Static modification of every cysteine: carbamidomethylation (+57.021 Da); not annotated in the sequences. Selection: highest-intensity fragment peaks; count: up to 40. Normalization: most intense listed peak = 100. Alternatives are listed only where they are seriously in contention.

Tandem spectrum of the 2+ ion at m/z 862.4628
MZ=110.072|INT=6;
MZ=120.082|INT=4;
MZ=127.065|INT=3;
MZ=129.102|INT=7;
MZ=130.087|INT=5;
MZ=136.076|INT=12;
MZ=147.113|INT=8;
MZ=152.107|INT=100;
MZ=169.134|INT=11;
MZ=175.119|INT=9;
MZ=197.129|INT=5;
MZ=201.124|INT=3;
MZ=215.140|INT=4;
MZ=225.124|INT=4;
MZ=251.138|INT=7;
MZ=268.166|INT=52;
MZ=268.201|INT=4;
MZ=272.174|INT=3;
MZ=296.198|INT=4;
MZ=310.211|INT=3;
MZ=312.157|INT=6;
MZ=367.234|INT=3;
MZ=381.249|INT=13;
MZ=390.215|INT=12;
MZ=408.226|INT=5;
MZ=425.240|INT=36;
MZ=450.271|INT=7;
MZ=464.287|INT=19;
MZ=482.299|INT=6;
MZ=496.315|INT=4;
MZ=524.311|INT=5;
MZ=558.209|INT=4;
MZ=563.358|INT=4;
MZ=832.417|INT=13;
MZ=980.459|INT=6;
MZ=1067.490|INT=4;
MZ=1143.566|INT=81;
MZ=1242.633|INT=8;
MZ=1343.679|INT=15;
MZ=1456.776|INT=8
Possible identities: {"AK(cr)ITVPVDATEEQVR": "highly likely"}
Mods: crotonylation on K2
Theoretical neutral mass: 1722.9152 Da
Cleavages seen: 6 of 14
From protein: Leucine--tRNA ligase (leuS, Q8XBN8)
Location: 812-826
Species: Escherichia coli
Precursor neutral mass: 1722.911 Da
Order not fixed by the main ion series: A1-K2, P6-D8, A9-V14
Identified fragments:
169.134 → int(VP-CO)
175.119 → y1
197.129 → int(VP)
201.124 → int(TV)
215.140 → int(IT)
251.138 → b2-NH3
268.166 → b2
296.198 → int(VPV)
310.211 → int(K(cr)I)
312.157 → int(PVD)
381.249 → b3
464.287 → b4-H2O
482.299 → b4
563.358 → b5-H2O
832.417 → y7
1143.566 → y10
1242.633 → y11
1343.679 → y12
1456.776 → y13

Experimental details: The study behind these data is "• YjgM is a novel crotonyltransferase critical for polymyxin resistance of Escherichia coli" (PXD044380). Origin (species): Escherichia coli. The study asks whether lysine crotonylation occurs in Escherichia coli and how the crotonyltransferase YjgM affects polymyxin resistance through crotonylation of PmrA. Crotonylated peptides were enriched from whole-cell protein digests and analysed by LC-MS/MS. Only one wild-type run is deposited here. Whole-cell protein digested with trypsin; crotonyl-lysine peptides enriched with anti-crotonyl resin; nanoLC on a 15 cm C18 column with a 40 min gradient; NSI Q Exactive Plus MS/MS. Conditions of this sample: material: whole-cell protein; genotype: wild type; extract: crotonyl-lysine peptide enrichment. The protein sample was treated with trypsin for digestion. Fragmentation by HCD.